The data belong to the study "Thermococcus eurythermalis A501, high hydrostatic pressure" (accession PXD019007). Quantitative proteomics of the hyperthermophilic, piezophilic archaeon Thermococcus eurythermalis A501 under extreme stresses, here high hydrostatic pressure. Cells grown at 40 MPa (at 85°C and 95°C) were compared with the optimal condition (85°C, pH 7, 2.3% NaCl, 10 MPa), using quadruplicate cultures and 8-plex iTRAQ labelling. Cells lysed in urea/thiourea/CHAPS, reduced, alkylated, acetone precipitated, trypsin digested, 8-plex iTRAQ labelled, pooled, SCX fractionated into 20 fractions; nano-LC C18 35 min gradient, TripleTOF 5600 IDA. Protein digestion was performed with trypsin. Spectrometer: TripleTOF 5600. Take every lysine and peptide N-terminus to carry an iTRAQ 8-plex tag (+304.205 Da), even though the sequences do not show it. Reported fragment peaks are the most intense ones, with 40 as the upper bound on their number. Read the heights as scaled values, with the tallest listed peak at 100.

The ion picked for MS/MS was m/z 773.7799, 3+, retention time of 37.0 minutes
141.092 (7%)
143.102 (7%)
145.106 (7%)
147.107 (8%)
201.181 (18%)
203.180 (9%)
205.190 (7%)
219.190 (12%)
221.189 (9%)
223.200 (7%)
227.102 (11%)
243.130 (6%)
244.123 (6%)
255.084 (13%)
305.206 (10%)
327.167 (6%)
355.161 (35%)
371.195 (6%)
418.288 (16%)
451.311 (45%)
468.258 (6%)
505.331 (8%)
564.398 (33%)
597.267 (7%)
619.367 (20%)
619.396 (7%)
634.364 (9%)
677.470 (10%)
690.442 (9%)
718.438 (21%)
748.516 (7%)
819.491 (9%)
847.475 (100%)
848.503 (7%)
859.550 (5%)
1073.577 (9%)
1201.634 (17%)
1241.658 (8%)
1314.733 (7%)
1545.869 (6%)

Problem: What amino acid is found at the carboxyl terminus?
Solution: Lysine [K].

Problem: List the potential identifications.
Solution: LSNVEPEQLEQALIK [0.99]

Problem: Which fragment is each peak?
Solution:
| m/z | ion |
|---|---|
| 451.311 | y1 |
| 564.398 | y2 |
| 677.470 | y3 |
| 748.516 | y4 |
| 418.288 | b1 |
| 505.331 | b2 |
| 619.367 | b3 |
| 718.438 | b4 |
| 847.475 | b5 |
| 1073.577 | b7 |
| 1201.634 | b8 |
| 1314.733 | b9 |
| 859.550 | y5-NH3 |
| 690.442 | a4 |
| 227.102 | internal-EP |
| 243.130 | internal-LE |
| 355.161 | internal-PEQ |

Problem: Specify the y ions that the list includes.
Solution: y1, y2, y3 and y4.

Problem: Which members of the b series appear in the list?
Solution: b1, b2, b3, b4, b5, b7, b8 and b9.

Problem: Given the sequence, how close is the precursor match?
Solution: Calculation gives m/z 773.7842, hence an error of -5.5 ppm.